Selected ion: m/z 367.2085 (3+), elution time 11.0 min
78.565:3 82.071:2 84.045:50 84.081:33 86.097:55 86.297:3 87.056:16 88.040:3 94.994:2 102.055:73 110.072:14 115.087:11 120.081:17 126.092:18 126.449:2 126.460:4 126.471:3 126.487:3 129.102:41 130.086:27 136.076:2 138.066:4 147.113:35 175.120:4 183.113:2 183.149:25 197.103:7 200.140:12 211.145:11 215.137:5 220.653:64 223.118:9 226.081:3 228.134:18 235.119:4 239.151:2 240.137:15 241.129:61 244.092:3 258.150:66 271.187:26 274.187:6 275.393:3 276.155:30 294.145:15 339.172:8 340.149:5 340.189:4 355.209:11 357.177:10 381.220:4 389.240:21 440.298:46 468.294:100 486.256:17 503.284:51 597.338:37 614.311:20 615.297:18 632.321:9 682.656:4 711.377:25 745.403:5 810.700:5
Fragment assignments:
| m/z | ion |
|---|---|
| 147.113 | y1 |
| 276.155 | y2 |
| 389.240 | y3 |
| 503.284 | y4 |
| 632.321 | y5 |
| 745.403 | y6 |
| 355.209 | b3 |
| 468.294 | b4 |
| 597.338 | b5 |
| 711.377 | b6 |
| 129.102 | y1-H2O |
| 130.086 | y1-NH3 |
| 486.256 | y4-NH3 |
| 614.311 | y5-H2O |
| 615.297 | y5-NH3 |
| 241.129 | b2-NH3 |
| 440.298 | a4 |
| 183.149 | internal PL-CO |
| 200.140 | internal NL-CO |
| 211.145 | internal PL |
| 226.081 | internal EN-H2O |
| 228.134 | internal NL |
| 244.092 | internal EN |
| 340.189 | internal PLE |
| 357.177 | internal LEN |
| 84.045 | Imm-E-H2O |
| 84.081 | Imm-K-NH3 |
| 86.097 | Imm-L/I |
| 87.056 | Imm-N |
| 102.055 | Imm-E |
Proposed peptides:
* TRPLENLEK (high, 99%)
Modifications: none; Molecular formula: C47H82N14O16; Taxon: Sordaria macrospora; Order not shown by the fragments: T1-P3

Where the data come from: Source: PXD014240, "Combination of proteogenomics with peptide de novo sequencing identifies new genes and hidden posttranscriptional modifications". This sample is of Sordaria macrospora origin. Sample details: strain: R19027 (wild type); genotype: wild type; genome: PRJNA391581; material: mycelium; time: 7 days; medium: BMM liquid medium; method: trypsin digestion, pH 8. Cleavage enzyme: trypsin.